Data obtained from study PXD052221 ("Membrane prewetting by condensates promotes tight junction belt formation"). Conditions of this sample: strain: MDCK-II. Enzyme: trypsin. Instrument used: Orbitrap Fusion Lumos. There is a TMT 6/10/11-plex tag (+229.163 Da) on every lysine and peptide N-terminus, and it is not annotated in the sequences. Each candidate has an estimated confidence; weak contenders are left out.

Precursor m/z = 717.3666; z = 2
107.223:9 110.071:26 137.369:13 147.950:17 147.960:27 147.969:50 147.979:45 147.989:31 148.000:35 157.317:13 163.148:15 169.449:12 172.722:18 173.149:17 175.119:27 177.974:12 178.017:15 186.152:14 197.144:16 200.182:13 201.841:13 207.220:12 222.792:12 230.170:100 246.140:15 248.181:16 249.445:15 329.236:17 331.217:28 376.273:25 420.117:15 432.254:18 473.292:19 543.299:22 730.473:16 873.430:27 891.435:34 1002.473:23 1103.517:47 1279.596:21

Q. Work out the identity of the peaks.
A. 175.119 (y1) | 432.254 (y4) | 891.435 (y8) | 1103.517 (y10) | 331.217 (b1) | 543.299 (b3) | 873.430 (b6) | 1002.473 (b7) | 230.170 (intact tag)

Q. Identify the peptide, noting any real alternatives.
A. TPDQAMEIGSR [98%]

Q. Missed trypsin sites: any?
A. The peptide contains none.